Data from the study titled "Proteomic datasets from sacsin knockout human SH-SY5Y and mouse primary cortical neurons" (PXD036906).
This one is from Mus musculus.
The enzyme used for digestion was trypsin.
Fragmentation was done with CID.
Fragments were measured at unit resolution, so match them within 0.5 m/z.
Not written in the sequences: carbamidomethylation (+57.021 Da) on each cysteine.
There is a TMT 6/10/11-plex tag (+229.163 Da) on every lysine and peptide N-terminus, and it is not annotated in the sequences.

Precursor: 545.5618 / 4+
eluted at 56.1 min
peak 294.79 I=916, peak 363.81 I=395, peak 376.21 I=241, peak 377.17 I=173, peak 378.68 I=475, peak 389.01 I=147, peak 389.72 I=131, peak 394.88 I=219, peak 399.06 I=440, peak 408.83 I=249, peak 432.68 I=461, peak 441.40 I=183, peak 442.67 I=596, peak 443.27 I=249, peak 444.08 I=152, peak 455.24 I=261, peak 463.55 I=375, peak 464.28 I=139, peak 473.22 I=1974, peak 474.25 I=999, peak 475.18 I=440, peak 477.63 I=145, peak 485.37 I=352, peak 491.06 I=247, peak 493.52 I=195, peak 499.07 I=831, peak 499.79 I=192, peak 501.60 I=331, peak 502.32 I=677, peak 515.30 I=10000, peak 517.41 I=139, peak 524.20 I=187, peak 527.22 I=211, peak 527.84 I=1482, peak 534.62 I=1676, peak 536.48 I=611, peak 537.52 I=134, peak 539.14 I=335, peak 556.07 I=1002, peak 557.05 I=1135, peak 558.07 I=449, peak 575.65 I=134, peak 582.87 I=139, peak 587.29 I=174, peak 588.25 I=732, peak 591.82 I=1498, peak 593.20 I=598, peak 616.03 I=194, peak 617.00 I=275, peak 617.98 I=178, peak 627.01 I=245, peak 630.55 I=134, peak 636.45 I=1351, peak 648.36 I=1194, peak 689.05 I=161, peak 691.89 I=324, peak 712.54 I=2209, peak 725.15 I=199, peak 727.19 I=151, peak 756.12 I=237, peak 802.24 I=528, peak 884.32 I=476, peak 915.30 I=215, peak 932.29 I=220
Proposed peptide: SYLYQLQQEAPRPK, 0.99
Modifications: only the fixed ones | Molecular formula: C94[13C]8H161N23[15N]2O27 | Theoretical neutral mass: 2178.2203 Da | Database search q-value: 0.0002 | Neutral mass: 2178.218 Da
Peak labels: 376.21 y(1)+; 455.24 y(2)-H2O+; 473.22 y(2)+; 527.84 y(7)++; 591.82 y(8)++; 593.20 b(3)+; 648.36 y(9)++; 691.89 b(9)++; 712.54 y(10)++; 884.32 b(5)+